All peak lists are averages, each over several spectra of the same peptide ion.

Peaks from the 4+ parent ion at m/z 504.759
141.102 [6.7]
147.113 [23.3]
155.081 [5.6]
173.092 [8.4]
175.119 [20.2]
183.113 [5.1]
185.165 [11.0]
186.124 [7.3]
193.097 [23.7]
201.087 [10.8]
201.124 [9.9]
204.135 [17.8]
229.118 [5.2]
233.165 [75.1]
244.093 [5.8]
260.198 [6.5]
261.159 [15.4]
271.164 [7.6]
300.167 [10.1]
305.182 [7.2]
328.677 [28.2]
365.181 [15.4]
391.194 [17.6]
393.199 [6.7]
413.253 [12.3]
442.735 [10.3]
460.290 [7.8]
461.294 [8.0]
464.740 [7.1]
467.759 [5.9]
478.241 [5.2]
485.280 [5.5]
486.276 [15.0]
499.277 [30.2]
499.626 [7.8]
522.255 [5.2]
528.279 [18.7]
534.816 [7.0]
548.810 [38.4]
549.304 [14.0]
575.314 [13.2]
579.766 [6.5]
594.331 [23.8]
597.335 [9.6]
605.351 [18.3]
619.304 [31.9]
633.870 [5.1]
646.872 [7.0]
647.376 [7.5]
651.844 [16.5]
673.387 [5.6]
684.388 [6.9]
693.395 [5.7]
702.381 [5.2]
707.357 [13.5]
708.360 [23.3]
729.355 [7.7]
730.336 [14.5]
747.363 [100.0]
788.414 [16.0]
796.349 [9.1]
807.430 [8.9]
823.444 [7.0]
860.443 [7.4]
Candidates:
- KGNLDAN(+0.98)N(+0.98)YRTGIAEHIK - 0.90
Matched intensity: 15%
Source protein: 5-methyltetrahydropteroyltriglutamate--homocysteine methyltransferase (metE, P25665)
Location: 449-466
Taxon: Escherichia coli
Order not shown by the fragments: K1-G2, A6-N7, Y9-I13, A14-H16
Marked peaks:
141.102 [6.7] (?)
147.113 [23.3] (y1+)
155.081 [5.6] (?)
173.092 [8.4] (?)
175.119 [20.2] (?)
183.113 [5.1] (?)
185.165 [11.0] (?)
186.124 [7.3] (b2+)
193.097 [23.7] (?)
201.087 [10.8] (?)
201.124 [9.9] (?)
204.135 [17.8] (?)
229.118 [5.2] (?)
233.165 [75.1] (?)
244.093 [5.8] (?)
260.198 [6.5] (y2+)
261.159 [15.4] (?)
271.164 [7.6] (?)
300.167 [10.1] (b3+)
305.182 [7.2] (?)
328.677 [28.2] (?)
365.181 [15.4] (?)
391.194 [17.6] (?)
393.199 [6.7] (?)
413.253 [12.3] (b4+)
442.735 [10.3] (?)
460.290 [7.8] (?)
461.294 [8.0] (?)
464.740 [7.1] (?)
467.759 [5.9] (?)
478.241 [5.2] (?)
485.280 [5.5] (?)
486.276 [15.0] (?)
499.277 [30.2] (?)
499.626 [7.8] (?)
522.255 [5.2] (?)
528.279 [18.7] (b5+)
534.816 [7.0] (?)
548.810 [38.4] (?)
549.304 [14.0] (?)
575.314 [13.2] (?)
579.766 [6.5] (?)
594.331 [23.8] (y10++)
597.335 [9.6] (y5+)
605.351 [18.3] (?)
619.304 [31.9] (?)
633.870 [5.1] (?)
646.872 [7.0] (?)
647.376 [7.5] (?)
651.844 [16.5] (y11++)
673.387 [5.6] (?)
684.388 [6.9] (?)
693.395 [5.7] (y6-NH3+)
702.381 [5.2] (?)
707.357 [13.5] (?)
708.360 [23.3] (?)
729.355 [7.7] (?)
730.336 [14.5] (?)
747.363 [100.0] (?)
788.414 [16.0] (?)
796.349 [9.1] (?)
807.430 [8.9] (?)
823.444 [7.0] (?)
860.443 [7.4] (?)

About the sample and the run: The sample derives from Escherichia coli. Frag. method: HCD.